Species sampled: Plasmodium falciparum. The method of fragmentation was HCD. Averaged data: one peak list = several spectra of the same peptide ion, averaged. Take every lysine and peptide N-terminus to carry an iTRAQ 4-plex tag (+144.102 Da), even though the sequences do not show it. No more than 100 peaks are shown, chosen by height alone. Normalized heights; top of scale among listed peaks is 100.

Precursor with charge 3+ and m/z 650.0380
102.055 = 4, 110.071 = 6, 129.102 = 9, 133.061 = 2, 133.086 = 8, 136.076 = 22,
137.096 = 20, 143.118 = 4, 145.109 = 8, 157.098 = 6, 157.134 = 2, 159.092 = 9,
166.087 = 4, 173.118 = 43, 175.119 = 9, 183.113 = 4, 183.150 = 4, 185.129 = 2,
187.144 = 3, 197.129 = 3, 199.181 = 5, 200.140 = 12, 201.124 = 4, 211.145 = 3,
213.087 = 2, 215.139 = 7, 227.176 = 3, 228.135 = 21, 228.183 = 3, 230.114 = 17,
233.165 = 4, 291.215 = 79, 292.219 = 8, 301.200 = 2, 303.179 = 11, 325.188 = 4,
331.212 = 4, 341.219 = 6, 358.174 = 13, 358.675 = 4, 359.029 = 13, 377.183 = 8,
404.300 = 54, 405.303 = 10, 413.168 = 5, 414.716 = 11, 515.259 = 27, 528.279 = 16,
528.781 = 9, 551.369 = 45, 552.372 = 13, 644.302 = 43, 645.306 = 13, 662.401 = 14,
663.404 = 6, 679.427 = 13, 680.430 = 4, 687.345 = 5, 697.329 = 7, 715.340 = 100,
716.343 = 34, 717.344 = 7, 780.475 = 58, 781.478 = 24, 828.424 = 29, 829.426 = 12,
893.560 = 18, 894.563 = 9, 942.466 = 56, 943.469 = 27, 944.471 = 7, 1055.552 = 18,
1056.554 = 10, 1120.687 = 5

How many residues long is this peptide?
15 residues in total.

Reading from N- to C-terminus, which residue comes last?
Lysine (K).

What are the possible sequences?
GTPDEAINLITQFLK
Reliability: firm, 99%
Also possible: none

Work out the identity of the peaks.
[(102.055, "imm(E)"), (145.109, "intact tag"), (157.134, "int. AI-CO"), (185.129, "int. AI"), (187.144, "int. IT-CO"), (197.129, "int. IT-H2O"), (199.181, "int. LI-CO"), (200.140, "int. IN-CO"), (213.087, "int. PD"), (215.139, "int. IT"), (227.176, "int. LI"), (228.135, "int. IN"), (230.114, "int. TQ"), (291.215, "y_1"), (292.219, "y_1 iso1"), (303.179, "b_2"), (341.219, "int. INL"), (377.183, "int. TQF"), (404.300, "y_2"), (405.303, "y_2 iso1"), (413.168, "int. PDEA"), (515.259, "b_4"), (551.369, "y_3"), (552.372, "y_3 iso1"), (644.302, "b_5"), (645.306, "b_5 iso1"), (662.401, "y_4-NH3"), (663.404, "y_4-NH3 iso1"), (679.427, "y_4"), (680.430, "y_4 iso1"), (687.345, "a_6"), (697.329, "b_6-H2O"), (715.340, "b_6"), (716.343, "b_6 iso1"), (717.344, "b_6 iso2"), (780.475, "y_5"), (781.478, "y_5 iso1"), (828.424, "b_7"), (829.426, "b_7 iso1"), (893.560, "y_6"), (894.563, "y_6 iso1"), (942.466, "b_8"), (943.469, "b_8 iso1"), (944.471, "b_8 iso2"), (1055.552, "b_9"), (1056.554, "b_9 iso1"), (1120.687, "y_8")]